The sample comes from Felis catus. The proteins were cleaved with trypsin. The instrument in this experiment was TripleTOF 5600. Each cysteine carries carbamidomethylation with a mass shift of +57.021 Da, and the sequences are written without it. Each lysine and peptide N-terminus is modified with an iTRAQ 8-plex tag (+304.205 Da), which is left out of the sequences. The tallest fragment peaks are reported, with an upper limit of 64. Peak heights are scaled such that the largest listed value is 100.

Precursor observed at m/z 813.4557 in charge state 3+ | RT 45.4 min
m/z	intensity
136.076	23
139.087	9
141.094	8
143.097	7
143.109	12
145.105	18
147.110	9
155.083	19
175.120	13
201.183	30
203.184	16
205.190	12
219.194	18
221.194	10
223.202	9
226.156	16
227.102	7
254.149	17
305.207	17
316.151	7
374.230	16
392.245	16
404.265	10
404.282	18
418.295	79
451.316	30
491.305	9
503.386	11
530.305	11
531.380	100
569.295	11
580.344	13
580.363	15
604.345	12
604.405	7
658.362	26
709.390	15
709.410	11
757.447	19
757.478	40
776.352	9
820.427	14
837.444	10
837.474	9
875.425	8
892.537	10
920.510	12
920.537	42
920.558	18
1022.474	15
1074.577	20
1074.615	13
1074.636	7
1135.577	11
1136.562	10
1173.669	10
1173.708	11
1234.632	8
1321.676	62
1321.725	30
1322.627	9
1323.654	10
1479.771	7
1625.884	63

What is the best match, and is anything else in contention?
LLPEYPGVLSDIQEEK (99%)

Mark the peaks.
136.076 = Y immonium, 254.149 = PGV internal, 316.151 = LSD internal, 418.295 = b1, 451.316 = y1, 503.386 = a2, 531.380 = b2, 569.295 = PGVLSD internal, 580.363 = y2, 709.410 = y3, 757.478 = b4, 820.427 = y4-NH3, 837.474 = y4, 920.537 = b5, 1074.615 = b7, 1135.577 = y7-NH3, 1173.669 = b8

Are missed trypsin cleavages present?
Missed cleavages: none.

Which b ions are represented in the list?
b1, b2, b4, b5, b7 and b8.

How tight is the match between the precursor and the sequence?
The deviation from the calculated m/z of 813.4595 is -4.6 ppm.

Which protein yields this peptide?
Dihydrofolate reductase (DHFR, A0ABI7YZ00), residues 159 to 174.